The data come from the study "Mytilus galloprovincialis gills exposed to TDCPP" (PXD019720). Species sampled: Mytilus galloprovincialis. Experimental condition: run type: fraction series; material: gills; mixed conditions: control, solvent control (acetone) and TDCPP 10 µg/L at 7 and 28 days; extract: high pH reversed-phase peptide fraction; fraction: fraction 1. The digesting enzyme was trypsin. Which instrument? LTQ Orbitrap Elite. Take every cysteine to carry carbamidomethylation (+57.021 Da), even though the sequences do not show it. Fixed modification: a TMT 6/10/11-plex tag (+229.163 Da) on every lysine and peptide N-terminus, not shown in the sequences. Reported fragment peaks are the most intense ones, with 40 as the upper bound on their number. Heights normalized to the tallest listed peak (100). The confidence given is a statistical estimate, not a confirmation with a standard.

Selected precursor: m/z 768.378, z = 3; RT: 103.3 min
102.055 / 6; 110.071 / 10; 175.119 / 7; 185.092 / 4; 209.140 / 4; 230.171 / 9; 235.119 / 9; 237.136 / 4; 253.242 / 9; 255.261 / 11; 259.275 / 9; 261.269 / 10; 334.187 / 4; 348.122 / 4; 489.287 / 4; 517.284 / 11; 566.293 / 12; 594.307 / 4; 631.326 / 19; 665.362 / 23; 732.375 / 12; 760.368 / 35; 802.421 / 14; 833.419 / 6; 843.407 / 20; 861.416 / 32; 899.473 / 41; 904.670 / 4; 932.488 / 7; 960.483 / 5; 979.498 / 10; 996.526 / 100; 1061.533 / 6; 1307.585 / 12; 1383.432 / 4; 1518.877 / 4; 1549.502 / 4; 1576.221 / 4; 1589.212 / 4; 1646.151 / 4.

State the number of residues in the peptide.
Length: 18 residues.

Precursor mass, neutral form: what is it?
(m/z − 1.00728) × 3 = 2302.112 Da.

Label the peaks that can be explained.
{"175.119": "y1 +R", "566.293": "y4 +YVE", "665.362": "y5 +V", "802.421": "y6 +H", "899.473": "y7 +P", "996.526": "y8 +P", "517.284": "b3 +TGE", "631.326": "b4 +N", "760.368": "b5 +E", "861.416": "b6 +T", "960.483": "b7 +V", "1061.533": "b8 +T", "979.498": "y8-NH3", "843.407": "b6-H2O", "489.287": "a3", "732.375": "a5", "833.419": "a6", "932.488": "a7", "209.140": "internal HV-CO", "235.119": "internal PH", "237.136": "internal HV", "334.187": "internal PHV", "348.122": "internal TMD", "594.307": "internal PPHVY", "102.055": "imm E", "110.071": "imm H", "230.171": "cleaved tag"}

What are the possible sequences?
TGENETVTMDPPHVYVER (0.99)